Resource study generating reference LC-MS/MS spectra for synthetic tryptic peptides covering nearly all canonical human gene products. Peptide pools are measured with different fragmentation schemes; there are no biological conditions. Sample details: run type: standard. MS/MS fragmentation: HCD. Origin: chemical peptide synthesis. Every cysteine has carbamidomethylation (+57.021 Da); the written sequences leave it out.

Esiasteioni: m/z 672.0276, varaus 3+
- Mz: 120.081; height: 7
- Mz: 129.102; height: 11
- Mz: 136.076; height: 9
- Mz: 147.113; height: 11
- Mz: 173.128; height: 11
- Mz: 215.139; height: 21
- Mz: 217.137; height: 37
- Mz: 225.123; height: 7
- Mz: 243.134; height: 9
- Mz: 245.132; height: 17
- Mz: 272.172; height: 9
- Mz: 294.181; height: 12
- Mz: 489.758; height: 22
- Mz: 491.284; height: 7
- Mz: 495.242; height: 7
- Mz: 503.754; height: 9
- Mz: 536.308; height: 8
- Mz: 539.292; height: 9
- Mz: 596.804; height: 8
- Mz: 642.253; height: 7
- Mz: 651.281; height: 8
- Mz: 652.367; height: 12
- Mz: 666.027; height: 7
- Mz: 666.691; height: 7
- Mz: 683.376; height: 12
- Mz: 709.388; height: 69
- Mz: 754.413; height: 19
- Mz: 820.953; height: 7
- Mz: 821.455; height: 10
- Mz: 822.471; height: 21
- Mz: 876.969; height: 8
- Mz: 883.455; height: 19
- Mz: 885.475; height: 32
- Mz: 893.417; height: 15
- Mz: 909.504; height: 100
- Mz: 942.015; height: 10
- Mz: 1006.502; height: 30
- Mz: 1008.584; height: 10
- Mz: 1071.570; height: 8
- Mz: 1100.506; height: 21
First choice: MLENYKNLVSLGYQLTK (confidence 0.99)
Modified residues: none
Precursor error: +0.2 ppm
Explained intensity: 72%
Bonds covered: 11 of 16
Precursor neutral mass: 2013.061 Da
Residues whose order the peaks leave open: N4-Y5, K6-N7, Y13-T16
Labelled peaks:
y_1 +K	147.113
y_5	652.367
y_6 +G	709.388
y_7 +L	822.471
y_8 +S	909.504
y_14++	820.953
y_15++ +E	885.475
y_16++ +L	942.015
b_2 +ML	245.132
b_5 +ENY	651.281
b_7 +KN	893.417
b_8 +L	1006.502
b_8++	503.754
b_10++ +VS	596.804
y_1-H2O	129.102
y_15-NH3++	876.969
b_8-NH3++	495.242
a_2	217.137
parent-H2O+++	666.027
LT internal	215.139
LE-H2O internal	225.123
LE internal	243.134
immonium Y	136.076
y_14++ isotope	821.455